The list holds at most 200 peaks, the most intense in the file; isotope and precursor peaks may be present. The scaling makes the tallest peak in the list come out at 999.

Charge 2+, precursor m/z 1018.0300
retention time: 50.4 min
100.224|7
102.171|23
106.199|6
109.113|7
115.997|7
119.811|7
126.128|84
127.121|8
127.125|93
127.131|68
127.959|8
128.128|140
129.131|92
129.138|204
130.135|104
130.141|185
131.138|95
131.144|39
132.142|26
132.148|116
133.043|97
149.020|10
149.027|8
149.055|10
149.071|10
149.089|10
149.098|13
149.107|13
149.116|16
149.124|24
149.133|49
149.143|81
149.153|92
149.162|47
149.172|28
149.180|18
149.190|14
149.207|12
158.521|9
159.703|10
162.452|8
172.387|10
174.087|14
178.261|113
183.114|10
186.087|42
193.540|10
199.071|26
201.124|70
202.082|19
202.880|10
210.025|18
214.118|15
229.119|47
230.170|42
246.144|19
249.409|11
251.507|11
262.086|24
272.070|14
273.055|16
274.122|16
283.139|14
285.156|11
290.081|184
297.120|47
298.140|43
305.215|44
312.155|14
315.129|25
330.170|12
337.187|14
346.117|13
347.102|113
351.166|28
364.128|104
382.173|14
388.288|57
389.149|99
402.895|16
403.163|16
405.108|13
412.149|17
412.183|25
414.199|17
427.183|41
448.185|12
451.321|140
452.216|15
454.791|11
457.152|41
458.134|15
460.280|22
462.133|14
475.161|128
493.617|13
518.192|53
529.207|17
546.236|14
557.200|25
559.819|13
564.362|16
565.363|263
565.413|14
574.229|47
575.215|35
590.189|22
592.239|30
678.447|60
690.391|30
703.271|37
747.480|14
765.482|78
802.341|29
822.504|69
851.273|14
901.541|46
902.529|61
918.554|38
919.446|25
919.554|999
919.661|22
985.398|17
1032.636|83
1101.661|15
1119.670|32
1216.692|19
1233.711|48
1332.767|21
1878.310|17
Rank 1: DIC[Carbamidomethyl]EGQVNSLPGSINK[TMTpro], probability 99%
Theoretical neutral mass: 2034.0376 Da | Error: +3.8 ppm | Intensity explained: 71% | Bonds covered: 14 of 15 | Protein match: Complement C3 (C3, P01027) | Protein positions: 1156-1171 | Taxon: Mus musculus
Ions assigned:
451.32 → y1
565.36 → y2
678.45 → y3
765.48 → y4
822.50 → y5
919.55 → y6
1032.64 → y7
1119.67 → y8
1233.71 → y9
229.12 → b2
389.15 → b3
518.19 → b4
575.22 → b5
703.27 → b6
802.34 → b7
901.54 → y6-H2O
902.53 → y6-NH3
1101.66 → y8-H2O
1216.69 → y9-NH3
557.20 → b5-H2O
985.40 → b9-H2O
201.12 → a2
174.09 → internal NS-CO
186.09 → internal GQ
202.08 → internal NS
214.12 → internal VN
262.09 → internal C[Carbamidomethyl]E-CO
272.07 → internal C[Carbamidomethyl]E-H2O
274.12 → internal IC[Carbamidomethyl]
285.16 → internal GQV
290.08 → internal C[Carbamidomethyl]E
297.12 → internal EGQ-H2O
315.13 → internal EGQ
347.10 → internal C[Carbamidomethyl]EG
403.16 → internal IC[Carbamidomethyl]E
414.20 → internal EGQV
475.16 → internal C[Carbamidomethyl]EGQ
133.04 → C(cam) immonium
305.22 → intact tag
126.13 → reporter ion
127.12 → reporter ion
127.13 → reporter ion
127.13 → reporter ion
128.13 → reporter ion
129.13 → reporter ion
129.14 → reporter ion
130.14 → reporter ion
130.14 → reporter ion
131.14 → reporter ion
131.14 → reporter ion
132.14 → reporter ion
132.15 → reporter ion

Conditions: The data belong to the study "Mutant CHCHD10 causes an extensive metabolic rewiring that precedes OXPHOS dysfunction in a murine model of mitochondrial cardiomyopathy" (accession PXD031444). organism=Mus musculus. Sample details: material: heart. Protease: trypsin. The mass spectrometer used was Orbitrap Fusion Lumos, with HCD as the fragmentation method.